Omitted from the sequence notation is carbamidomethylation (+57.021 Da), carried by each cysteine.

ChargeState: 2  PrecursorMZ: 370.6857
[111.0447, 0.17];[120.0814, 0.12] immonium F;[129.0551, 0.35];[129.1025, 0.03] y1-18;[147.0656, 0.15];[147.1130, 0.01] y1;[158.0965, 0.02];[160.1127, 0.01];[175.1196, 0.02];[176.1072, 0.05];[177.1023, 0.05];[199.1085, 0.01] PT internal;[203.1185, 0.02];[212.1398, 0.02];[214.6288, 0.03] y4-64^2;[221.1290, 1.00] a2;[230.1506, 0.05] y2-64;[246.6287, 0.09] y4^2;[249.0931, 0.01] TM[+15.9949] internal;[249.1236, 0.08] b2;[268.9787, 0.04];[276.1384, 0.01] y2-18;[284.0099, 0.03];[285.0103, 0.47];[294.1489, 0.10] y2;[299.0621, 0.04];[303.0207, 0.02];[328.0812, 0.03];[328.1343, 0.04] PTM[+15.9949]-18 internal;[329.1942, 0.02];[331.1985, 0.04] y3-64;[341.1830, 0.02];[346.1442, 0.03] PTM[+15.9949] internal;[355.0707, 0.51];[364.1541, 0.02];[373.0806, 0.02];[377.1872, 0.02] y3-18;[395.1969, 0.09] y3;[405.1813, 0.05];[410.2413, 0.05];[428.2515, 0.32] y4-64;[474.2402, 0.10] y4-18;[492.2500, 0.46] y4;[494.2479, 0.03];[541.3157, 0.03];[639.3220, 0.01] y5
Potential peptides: {"TFPTM[+15.9949]K": "99%"}
PTMs: oxidation on M5
Molecular formula: C33H53N7O10S
Mass error: -0.8 ppm
Matched intensity: 54%
Bond coverage: 5 of 5
Species: Homo sapiens
Neutral mass: 739.357 Da
Residues the ladder does not order: none

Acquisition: Taxonomy: Homo sapiens. Proteins were cut into peptides with trypsin. How were the ions fragmented? By HCD.